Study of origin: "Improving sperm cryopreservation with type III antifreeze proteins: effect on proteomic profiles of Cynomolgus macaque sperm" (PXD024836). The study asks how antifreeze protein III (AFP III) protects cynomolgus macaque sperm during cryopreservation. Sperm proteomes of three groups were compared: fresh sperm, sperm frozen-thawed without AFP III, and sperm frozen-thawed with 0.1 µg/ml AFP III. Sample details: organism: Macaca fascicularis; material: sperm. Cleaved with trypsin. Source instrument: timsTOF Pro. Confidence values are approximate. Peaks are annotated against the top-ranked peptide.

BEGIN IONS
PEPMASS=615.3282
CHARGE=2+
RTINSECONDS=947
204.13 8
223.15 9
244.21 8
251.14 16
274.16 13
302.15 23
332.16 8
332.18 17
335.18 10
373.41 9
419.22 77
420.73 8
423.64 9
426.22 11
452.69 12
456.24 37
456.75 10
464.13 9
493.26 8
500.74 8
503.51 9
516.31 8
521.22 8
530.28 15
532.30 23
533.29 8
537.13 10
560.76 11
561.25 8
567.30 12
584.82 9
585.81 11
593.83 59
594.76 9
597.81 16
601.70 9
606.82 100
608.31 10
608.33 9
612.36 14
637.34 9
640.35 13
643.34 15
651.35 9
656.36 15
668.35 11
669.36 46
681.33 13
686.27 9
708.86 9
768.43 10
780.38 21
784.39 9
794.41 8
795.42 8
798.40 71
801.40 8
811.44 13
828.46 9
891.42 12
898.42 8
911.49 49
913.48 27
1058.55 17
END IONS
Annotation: y2 +GK at 204.13, y5 +SGA at 419.22, y7 +HL at 669.36, y7^2+ at 335.18, y8 +E at 798.40, y9 +L at 911.49, y9^2+ at 456.24, y10 +F at 1058.55, b6 at 811.44, y7-H2O at 651.35, b2-NH3 at 302.15, b5-NH3 at 681.33, b6-NH3 at 794.41, prec-NH3^2+ at 606.82, b6-NH3 13C at 795.42
Possible peptides: {"K[Carbamyl]FLEHLSGAGK": 0.85}
PTMs: carbamylation on K1
Theoretical neutral mass: 1228.6564 Da
Precursor error: -11.8 ppm
Share of listed intensity explained: 45%
Bonds covered: 6 of 10
Observed mass: 1228.642 Da